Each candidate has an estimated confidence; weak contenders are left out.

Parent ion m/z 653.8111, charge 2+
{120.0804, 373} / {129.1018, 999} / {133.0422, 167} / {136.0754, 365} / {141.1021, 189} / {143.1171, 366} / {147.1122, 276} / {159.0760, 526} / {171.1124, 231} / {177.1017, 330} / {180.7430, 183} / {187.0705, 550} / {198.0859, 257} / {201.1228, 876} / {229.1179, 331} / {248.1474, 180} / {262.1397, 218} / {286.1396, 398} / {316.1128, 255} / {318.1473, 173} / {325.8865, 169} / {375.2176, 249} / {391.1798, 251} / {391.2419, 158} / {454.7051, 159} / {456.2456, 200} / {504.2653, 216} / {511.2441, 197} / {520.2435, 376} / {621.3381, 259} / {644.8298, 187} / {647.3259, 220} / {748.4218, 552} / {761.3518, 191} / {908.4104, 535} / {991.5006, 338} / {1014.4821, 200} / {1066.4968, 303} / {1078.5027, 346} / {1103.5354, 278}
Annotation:
129.1018 y1-H2O
136.0754 imm Y
147.1122 y1
159.0760 a2
187.0705 b2
262.1397 y2
316.1128 b3
748.4218 y6
991.5006 y8
Best candidate: DAEENPLYIDK
Reliability: 0.99
PTMs: none
Precursor error: -0.9 ppm
Share of listed intensity explained: 32%
Bonds covered: 5 of 10
Protein match: Gastrulation defective protein 1 (gad-1, O16519)
Taxon: Caenorhabditis elegans
Precursor neutral mass: 1305.608 Da

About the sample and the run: organism=Caenorhabditis elegans. The sample: material: embryos; treatment: heat stress (26 °C); extract: GFP-Trap immunoprecipitation. Digestion was done with trypsin. Fragmentation: HCD; instrument: Orbitrap Exploris 480.